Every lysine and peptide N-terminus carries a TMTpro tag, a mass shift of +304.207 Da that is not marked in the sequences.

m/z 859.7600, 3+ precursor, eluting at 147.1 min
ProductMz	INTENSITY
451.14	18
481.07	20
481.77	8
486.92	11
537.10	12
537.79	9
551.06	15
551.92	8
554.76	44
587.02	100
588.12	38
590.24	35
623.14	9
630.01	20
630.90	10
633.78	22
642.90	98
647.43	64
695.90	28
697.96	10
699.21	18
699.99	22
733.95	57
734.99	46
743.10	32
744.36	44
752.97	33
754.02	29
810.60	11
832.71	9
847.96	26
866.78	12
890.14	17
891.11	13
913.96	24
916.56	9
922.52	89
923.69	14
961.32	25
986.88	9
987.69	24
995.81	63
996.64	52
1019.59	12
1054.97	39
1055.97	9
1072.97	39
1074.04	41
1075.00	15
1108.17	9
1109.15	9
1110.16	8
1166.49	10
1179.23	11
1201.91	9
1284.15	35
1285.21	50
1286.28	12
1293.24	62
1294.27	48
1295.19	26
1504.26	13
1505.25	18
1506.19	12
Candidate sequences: {"DPIIFAM[+15.9949]ANPNPEIM[+15.9949]PEDAR": "99%"}
Molecular formula: C106[13C]7H178N26[15N]2O36S2
Intensity explained: 49%
Bond coverage: 14 of 19
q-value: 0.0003
Annotated peaks:
y9^2 537.10
y5 587.02
y5+i 588.12
b3 630.01
b3+i 630.90
y11^2 642.90
b10^2 695.90
y12^2 699.99
y6 733.95
b4 743.10
b11^2 752.97
b5 890.14
b14^2 922.52
b6 961.32
b15-H2O^2 986.88
b15^2 995.81
b7 1108.17
b17^2 1109.15
b18^2 1166.49
b8 1179.23
b19^2 1201.91
y11 1284.15
b9 1293.24
b9+i 1294.27

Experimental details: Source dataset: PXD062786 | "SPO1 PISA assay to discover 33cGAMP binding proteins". Sample origin: Bacillus phage SPO1. Sample details: material: phage-infected cell lysate; extract: soluble protein after heat treatment (PISA); multiplexed conditions: buffer control, 3′3′-cGAMP 200 µM, 3′3′-cGG 200 µM; heat gradient 48–58 °C. Proteolytic enzyme: trypsin. Fragmentation by CID; spectra measured on Orbitrap Eclipse. MS2 resolution: low (0.5 m/z tolerance).